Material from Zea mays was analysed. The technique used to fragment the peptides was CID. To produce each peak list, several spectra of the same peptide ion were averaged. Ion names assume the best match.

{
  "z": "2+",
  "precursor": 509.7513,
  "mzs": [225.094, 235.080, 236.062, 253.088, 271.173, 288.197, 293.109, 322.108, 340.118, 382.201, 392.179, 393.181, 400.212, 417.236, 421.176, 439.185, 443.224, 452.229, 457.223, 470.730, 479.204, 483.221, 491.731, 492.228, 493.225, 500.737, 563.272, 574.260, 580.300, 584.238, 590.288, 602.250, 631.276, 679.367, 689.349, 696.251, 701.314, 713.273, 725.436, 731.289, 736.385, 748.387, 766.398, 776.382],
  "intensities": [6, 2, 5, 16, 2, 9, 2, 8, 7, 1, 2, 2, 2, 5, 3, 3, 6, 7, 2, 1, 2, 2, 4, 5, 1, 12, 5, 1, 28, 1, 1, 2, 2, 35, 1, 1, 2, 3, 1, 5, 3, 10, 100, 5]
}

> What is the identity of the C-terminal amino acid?
R = arginine.

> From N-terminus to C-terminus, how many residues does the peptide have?
Residues: 8.

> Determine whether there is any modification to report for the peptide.
No, none.

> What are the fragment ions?
288.197 (y2), 417.236 (y3), 580.300 (y4), 679.367 (y5), 766.398 (y6), 452.229 (y7 2+), 253.088 (b2), 340.118 (b3), 439.185 (b4), 602.250 (b5), 731.289 (b6), 271.173 (y2-NH3), 400.212 (y3-NH3), 563.272 (y4-NH3), 748.387 (y6-H2O), 443.224 (y7-H2O 2+), 235.080 (b2-H2O), 322.108 (b3-H2O), 421.176 (b4-H2O), 584.238 (b5-H2O), 713.273 (b6-H2O), 225.094 (a2), 574.260 (a5), 500.737 (precursor-H2O 2+), 293.109 (internal-YE), 392.179 (internal-VYE), 479.204 (internal-SVYE)

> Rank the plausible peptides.
DHSVYELR (confidence 0.99)

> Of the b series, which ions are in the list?
b2, b3, b4, b5 and b6.